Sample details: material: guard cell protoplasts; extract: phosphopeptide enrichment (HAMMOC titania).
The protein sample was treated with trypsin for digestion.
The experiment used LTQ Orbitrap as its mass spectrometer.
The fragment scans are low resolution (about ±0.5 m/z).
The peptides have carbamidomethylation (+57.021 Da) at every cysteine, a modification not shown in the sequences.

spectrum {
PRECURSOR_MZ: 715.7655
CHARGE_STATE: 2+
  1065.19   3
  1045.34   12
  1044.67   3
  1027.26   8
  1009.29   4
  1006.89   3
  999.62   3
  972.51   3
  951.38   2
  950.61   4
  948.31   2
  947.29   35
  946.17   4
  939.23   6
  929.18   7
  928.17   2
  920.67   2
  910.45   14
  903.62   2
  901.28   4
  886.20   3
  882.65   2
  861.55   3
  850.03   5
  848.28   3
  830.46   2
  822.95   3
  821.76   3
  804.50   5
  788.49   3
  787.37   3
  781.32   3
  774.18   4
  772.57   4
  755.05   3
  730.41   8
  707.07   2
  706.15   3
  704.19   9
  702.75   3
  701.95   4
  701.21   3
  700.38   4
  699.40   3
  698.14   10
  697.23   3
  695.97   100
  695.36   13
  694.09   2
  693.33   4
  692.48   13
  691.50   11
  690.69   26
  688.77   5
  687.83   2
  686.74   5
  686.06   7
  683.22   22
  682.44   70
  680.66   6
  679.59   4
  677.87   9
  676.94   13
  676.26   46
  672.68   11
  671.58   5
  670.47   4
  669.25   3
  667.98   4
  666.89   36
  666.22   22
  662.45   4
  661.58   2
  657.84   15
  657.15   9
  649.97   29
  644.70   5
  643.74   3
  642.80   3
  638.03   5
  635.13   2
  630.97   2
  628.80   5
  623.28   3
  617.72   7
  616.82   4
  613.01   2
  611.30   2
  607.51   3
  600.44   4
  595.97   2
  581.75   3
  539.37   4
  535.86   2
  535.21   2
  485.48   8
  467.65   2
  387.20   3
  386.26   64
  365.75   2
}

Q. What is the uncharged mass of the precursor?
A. The expression (m/z − 1.00728) × 2 evaluates to 1429.516 Da.

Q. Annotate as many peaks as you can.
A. y4 = 386.26 | y7 = 657.15 | y13++ = 672.68 | b7 = 774.18 | b10 = 1045.34 | y10-H3PO4 = 972.51 | b7-H3PO4 = 676.26 | b9-H3PO4 = 848.28 | b10-H3PO4 = 947.29 | parent-H3PO4++ = 666.89 | y4 M+1 = 387.20 | b10-H3PO4 M+1 = 948.31

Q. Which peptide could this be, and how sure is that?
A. SSGEMS(+79.97)DGDVPGGR
Match confidence: firm
Other possibilities: none found